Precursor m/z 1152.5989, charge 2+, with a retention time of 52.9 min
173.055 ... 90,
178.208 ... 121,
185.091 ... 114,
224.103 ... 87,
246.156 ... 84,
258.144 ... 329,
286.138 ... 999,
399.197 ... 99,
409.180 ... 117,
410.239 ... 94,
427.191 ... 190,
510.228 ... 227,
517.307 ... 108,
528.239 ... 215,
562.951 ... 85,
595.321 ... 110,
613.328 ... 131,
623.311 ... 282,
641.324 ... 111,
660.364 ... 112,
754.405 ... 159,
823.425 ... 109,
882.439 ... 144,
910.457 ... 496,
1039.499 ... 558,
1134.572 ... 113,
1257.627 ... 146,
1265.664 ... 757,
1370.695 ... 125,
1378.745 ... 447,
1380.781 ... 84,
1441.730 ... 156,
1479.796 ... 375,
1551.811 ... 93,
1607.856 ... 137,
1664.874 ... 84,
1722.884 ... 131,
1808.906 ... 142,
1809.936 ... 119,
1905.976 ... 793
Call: DGLIPSGGGATLILESYE(+14.02)SAIAR
Est. probability: 0.90
Elemental formula: C101H166N26O35 | Calculated monoisotopic mass: 2303.2009 Da | Precursor mass error: -7.7 ppm | Bond coverage: 14 of 22 | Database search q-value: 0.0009 | Protein: 3-oxoacyl-[acyl-carrier-protein] synthase 1 (Fjoh_1106, A5FKY0) | Measured neutral mass: 2303.183 Da
Fragment assignments:
b2: 173.055
int. PS: 185.091
y2: 246.156
a3: 258.144
b3: 286.138
int. PSGGGA: 427.191
y5: 517.307
y6: 660.364
y7: 823.425
y8: 910.457
y9: 1039.499
y10-H2O: 1134.572
y11: 1265.664
y12: 1378.745
y13: 1479.796
y15: 1607.856
y16: 1664.874
y19: 1905.976

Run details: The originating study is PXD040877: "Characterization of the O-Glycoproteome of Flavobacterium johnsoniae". Sample source (organism): Flavobacterium johnsoniae UW101. The sample: strain: UW101; material: soluble fraction; extract: SDS-PAGE gel bands, trypsin digest. Digestion enzyme: trypsin. The peptides were measured on Orbitrap Fusion Lumos.